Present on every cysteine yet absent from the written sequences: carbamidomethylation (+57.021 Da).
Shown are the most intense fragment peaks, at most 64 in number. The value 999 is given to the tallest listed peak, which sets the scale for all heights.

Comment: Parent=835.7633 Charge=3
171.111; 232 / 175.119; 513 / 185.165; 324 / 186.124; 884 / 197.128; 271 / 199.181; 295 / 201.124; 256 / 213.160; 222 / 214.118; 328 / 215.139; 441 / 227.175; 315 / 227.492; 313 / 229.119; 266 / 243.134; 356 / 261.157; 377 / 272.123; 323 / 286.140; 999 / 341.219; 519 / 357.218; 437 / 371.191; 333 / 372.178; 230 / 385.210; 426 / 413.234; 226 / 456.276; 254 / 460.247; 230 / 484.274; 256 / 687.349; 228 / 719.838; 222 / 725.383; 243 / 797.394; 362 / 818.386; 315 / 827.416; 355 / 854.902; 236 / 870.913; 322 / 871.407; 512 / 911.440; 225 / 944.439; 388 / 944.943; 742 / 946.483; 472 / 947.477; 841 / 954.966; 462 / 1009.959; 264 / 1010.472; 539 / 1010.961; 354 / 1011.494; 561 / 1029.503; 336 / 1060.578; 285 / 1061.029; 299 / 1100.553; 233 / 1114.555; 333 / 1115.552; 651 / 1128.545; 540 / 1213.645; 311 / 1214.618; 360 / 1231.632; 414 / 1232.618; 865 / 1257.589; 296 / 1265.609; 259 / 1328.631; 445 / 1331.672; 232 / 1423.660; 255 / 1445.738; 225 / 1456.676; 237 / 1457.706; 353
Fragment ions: 261.157 = y(2) | 460.247 = y(4) | 1128.545 = y(10) | 1265.609 = y(11) | 1423.660 = y(13) | 797.394 = y(15)^2+ | 854.902 = y(16)^2+ | 911.440 = y(17)^2+ | 954.966 = y(18)^2+ | 1011.494 = y(19)^2+ | 1061.029 = y(20)^2+ | 171.111 = b(2) | 286.140 = b(3) | 385.210 = b(4) | 484.274 = b(5) | 372.178 = y(3)-NH3 | 1114.555 = b(22)-NH3^2+ | 456.276 = a(5) | 272.123 = internal-GDV | 371.191 = internal-GDVV
Peptide call: IGDVVLSIDGISAHGMTHLEAQNK - 99%
Modifications: none | Formula: C107H177N31O36S | Calculated monoisotopic mass: 2504.2693 Da | Intensity explained: 30% | Bond coverage: 13 of 23 | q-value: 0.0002 | Taxon: Bos taurus

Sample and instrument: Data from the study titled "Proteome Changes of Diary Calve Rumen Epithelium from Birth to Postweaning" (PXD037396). The biological source of the sample is Bos taurus. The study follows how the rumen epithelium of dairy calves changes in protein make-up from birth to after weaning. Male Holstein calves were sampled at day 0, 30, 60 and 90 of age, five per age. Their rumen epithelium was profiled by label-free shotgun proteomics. Conditions of this sample: strain: Holstein; material: rumen epithelium. The peptides result from digestion with trypsin. Instrument: Q Exactive HF (fragmentation by HCD).